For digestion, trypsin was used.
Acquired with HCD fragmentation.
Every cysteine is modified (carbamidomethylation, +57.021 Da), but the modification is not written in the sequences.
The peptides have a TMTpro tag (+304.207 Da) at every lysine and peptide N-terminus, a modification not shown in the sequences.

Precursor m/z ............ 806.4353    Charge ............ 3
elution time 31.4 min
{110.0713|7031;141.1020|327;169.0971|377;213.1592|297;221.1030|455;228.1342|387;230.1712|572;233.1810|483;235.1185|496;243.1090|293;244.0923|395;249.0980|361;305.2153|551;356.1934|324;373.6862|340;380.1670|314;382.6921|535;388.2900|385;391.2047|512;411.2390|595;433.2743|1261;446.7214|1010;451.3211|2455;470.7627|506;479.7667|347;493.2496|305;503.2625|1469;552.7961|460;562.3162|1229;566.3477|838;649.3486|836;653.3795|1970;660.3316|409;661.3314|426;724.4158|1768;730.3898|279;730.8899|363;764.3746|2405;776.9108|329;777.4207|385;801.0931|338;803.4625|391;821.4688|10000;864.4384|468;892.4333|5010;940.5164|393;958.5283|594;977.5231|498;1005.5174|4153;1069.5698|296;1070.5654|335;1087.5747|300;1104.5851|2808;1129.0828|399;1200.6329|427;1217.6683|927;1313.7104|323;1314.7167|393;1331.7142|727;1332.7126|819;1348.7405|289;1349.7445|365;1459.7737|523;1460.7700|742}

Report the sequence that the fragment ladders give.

The neutral mass is 2416.284 Da for the 3+ precursor at m/z 806.4353.

The y-ion series, read from the C-terminus, with a start of 19.018 (water plus a proton):
y1 451.3211: +432.3033 = K(+304.21)
y2 566.3477: +115.0266 = D
y3 653.3795: +87.0318 = S
y4 724.4158: +71.0363 = A
y5 821.4688: +97.0530 = P
y6 958.5283: +137.0595 = H
y8 1200.6329: +242.1046 = a gap consistent with N + Q
y9 1313.7104: +113.0775 = L/I
How far from the last y ion to MH+? 1103.58 = a gap of unknown composition

b fragments, read from the N-terminus, starting with one proton (1.007):
b1 433.2743: +432.2670 = Q with the terminal +304.21
b2 562.3162: +129.0419 = E
b3 649.3486: +87.0324 = S
b4 764.3746: +115.0260 = D
b5 892.4333: +128.0587 = Q
b6 1005.5174: +113.0841 = L/I
b7 1104.5851: +99.0677 = V
b8 1217.6683: +113.0832 = L/I
b9 1331.7142: +114.0459 = N
b10 1459.7737: +128.0595 = Q

Matched to QESDQLVLNQHPASDK, 2416.284 Da calc. The mass differences alone cannot distinguish L from I.

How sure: very high
Marked peaks: 110.0713 = imm(H); 141.1020 = internal PA-CO; 169.0971 = internal PA; 213.1592 = internal LV; 228.1342 = internal LN; 235.1185 = internal HP; 243.1090 = internal NQ; 244.0923 = internal DQ; 305.2153 = whole tag; 356.1934 = internal LNQ; 380.1670 = internal NQH; 411.2390 = y5++; 433.2743 = b1; 451.3211 = y1; 470.7627 = y6-H2O++; 479.7667 = y6++; 493.2496 = internal LNQH; 562.3162 = b2; 566.3477 = y2; 649.3486 = b3; 653.3795 = y3; 724.4158 = y4; 764.3746 = b4; 803.4625 = y5-H2O; 821.4688 = y5; 864.4384 = a5; 892.4333 = b5; 940.5164 = y6-H2O; 958.5283 = y6; 977.5231 = a6; 1005.5174 = b6; 1069.5698 = y7-NH3; 1070.5654 = y7-NH3 13C; 1104.5851 = b7; 1200.6329 = y8; 1217.6683 = b8; 1313.7104 = y9; 1314.7167 = y9 13C; 1331.7142 = b9; 1332.7126 = b9 13C; 1459.7737 = b10; 1460.7700 = b10 13C